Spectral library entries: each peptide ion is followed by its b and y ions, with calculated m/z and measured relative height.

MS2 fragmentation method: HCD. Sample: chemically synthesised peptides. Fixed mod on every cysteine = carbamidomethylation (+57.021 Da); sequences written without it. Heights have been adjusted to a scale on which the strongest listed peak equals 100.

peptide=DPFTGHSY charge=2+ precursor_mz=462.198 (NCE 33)
182.081;39 [y1] 213.087;58 [b2]
269.113;43 [y2] 328.145;5 [b6++]
356.158;2 [y6++] 360.155;15 [b3]
404.685;43 [y7++] 406.172;48 [y3]
461.203;5 [b4] 463.194;41 [y4]
518.225;4 [b5] 564.241;100 [y5]
655.283;3 [b6] 711.310;81 [y6]
808.362;5 [y7]

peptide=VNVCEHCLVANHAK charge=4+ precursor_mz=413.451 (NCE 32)
147.113;34 [y1] 214.119;50 [b2]
218.150;31 [y2] 270.648;5 [y5++]
320.182;4 [y6++] 355.209;40 [y3]
469.252;31 [y4] 525.269;42 [y9++]
540.289;100 [y5] 639.357;59 [y6]
669.806;50 [y11++] 752.441;23 [y7]
912.472;33 [y8]

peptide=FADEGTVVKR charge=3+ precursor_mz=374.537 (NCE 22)
175.119;4 [y1] 219.113;16 [b2]
251.179;2 [y4++] 301.703;1 [y5++]
303.214;4 [y2] 330.214;14 [y6++]
334.140;2 [b3] 394.735;24 [y7++]
402.282;10 [y3] 452.248;100 [y8++]
487.767;95 [y9++] 501.351;7 [y4]
602.398;3 [y5] 659.420;11 [y6]
788.462;2 [y7]

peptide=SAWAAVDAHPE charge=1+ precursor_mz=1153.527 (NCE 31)
245.113;47 [y2] 345.156;22 [b3]
382.172;57 [y3] 416.193;36 [b4]
453.209;29 [y4] 487.230;59 [b5]
568.236;22 [y5] 586.298;36 [b6]
667.305;13 [y6] 701.325;36 [b7]
738.342;10 [y7] 772.362;48 [b8]
809.379;8 [y8] 909.421;100 [b9]
995.458;5 [y9] 1006.474;4 [b10]

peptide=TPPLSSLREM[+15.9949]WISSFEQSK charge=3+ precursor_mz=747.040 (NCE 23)
199.108;30 [b2] 714.371;5 [b12++]
812.378;8 [y7] 872.422;5 [y14++]
915.938;14 [y15++] 972.480;8 [y16++]
1021.007;100 [y17++]

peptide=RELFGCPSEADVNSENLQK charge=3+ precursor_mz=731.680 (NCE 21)
147.113;18 [y1] 275.171;14 [y2]
302.166;1 [b5++] 382.181;10 [b6++]
388.255;7 [y3] 399.235;9 [b3]
416.712;6 [y7++] 430.708;5 [b7++]
466.246;8 [y8++] 474.224;10 [b8++]
502.298;13 [y4] 523.759;4 [y9++]
538.745;23 [b9++] 546.303;18 [b4]
559.278;10 [y10++] 574.264;30 [b10++]
603.325;11 [b5] 623.799;4 [y11++]
631.341;15 [y5] 631.777;69 [b11++]
667.315;11 [y12++] 681.311;38 [b12++]
715.842;49 [y13++] 718.373;36 [y6]
738.333;11 [b13++] 763.356;100 [b6]
781.849;9 [b14++] 795.857;2 [y14++]
824.368;2 [y15++] 832.416;96 [y7]
846.370;4 [b15++] 897.902;1 [y16++]
903.392;6 [b16++] 931.484;21 [y8]
947.440;9 [b8] 959.934;11 [b17++]
1023.963;9 [b18++] 1046.511;34 [y9]
1076.483;14 [b9] 1117.548;25 [y10]
1147.520;7 [b10] 1246.591;6 [y11]
1262.547;20 [b11] 1333.623;2 [y12]
1361.615;4 [b12] 1430.676;5 [y13]